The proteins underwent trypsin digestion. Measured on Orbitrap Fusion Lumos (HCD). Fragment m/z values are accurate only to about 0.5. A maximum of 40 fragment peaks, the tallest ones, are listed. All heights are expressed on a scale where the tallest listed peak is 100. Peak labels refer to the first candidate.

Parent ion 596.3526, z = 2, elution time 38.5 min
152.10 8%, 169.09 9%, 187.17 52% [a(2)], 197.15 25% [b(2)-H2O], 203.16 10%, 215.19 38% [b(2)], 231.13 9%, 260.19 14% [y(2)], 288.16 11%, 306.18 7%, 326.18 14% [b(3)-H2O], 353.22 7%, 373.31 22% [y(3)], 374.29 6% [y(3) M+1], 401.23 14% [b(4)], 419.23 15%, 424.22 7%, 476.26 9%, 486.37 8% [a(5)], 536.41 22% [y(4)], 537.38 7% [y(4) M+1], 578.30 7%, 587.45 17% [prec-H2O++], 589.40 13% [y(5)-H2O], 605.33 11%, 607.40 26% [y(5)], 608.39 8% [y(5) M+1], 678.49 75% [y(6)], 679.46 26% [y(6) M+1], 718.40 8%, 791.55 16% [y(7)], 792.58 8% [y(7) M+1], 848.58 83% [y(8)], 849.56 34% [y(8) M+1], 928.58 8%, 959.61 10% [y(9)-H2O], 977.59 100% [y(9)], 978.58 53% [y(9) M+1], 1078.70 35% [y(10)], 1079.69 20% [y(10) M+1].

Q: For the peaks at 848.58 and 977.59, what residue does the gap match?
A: The residue mass of glutamate (E) is 129.04, which matches the gap of 129.01.

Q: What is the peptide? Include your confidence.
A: LTEGIAAYLLK
Probability correct: 0.99
Other contenders: n/a

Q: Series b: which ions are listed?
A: b2 and b4.

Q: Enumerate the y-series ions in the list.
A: y2, y3, y4, y5, y6, y7, y8, y9 and y10.

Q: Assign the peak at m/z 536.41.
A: What appears at m/z 536.41 is y(4), namely the last 4 residues (YLLK), charge 1+.